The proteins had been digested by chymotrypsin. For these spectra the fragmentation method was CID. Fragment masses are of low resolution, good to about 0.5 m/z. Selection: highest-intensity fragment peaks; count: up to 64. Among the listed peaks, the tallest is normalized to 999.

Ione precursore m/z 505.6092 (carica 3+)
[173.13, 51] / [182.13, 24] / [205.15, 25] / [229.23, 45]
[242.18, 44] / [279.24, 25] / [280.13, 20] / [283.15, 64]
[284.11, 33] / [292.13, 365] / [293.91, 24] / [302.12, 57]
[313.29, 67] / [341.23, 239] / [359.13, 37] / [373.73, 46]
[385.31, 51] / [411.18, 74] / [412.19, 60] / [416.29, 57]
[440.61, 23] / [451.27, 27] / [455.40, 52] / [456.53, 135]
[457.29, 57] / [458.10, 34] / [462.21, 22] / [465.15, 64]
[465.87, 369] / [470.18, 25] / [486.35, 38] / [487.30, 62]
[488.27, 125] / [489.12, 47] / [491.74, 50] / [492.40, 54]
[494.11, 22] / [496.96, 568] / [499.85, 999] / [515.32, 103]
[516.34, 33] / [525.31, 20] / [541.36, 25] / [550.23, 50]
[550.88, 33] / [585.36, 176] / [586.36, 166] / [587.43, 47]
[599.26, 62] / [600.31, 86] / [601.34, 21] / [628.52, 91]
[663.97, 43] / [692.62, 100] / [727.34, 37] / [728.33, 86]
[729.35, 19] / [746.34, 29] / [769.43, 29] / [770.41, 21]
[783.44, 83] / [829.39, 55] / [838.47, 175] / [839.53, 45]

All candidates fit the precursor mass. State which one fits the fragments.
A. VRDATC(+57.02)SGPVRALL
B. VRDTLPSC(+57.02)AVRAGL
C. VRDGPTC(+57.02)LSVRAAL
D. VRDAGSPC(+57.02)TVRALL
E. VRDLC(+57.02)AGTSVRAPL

VRDTLPSC(+57.02)AVRAGL (B).

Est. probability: 0.99
Peak identities: 373.73: y7++, 416.29: y4, 465.87: y9++, 499.85: prec-H2O+++, 515.32: y5, 516.34: y5 M+1, 585.36: b5, 628.52: b11++, 692.62: b13++, 746.34: y7, 769.43: b7